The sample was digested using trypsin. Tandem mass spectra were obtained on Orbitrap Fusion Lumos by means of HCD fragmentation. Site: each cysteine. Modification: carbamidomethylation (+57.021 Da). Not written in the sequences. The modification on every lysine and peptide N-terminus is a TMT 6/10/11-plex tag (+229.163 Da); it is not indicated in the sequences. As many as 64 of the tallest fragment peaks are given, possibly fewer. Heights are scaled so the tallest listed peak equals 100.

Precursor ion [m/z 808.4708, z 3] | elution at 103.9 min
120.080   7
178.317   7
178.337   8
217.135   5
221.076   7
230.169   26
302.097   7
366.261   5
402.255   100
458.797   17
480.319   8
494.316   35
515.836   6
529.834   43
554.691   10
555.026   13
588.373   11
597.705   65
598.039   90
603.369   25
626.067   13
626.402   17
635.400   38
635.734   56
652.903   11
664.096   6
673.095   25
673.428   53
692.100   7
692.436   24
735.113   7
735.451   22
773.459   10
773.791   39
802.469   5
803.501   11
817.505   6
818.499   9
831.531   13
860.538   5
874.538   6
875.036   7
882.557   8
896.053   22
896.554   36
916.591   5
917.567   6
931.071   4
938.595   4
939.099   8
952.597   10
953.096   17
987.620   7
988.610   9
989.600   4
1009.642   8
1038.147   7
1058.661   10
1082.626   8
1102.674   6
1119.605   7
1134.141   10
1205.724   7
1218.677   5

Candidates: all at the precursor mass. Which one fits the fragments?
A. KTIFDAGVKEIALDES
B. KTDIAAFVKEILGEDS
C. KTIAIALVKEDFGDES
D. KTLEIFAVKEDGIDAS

B, which is KTDIAAFVKEILGEDS.

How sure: 0.99
Peaks accounted for:
120.08  imm(F)
221.08  y_2
230.17  tag ion
302.10  int GED
402.26  b_3^2
458.80  b_4^2
494.32  b_5^2
529.83  b_6^2
603.37  b_7^2
652.90  b_8^2
802.47  precursor-18^3
803.50  b_3
831.53  b_9^2
896.05  b_10^2
896.55  b_10^2+i
916.59  b_4
952.60  b_11^2
953.10  b_11^2+i
987.62  b_5
1058.66  b_6
1119.61  y_8
1205.72  b_7
1218.68  y_9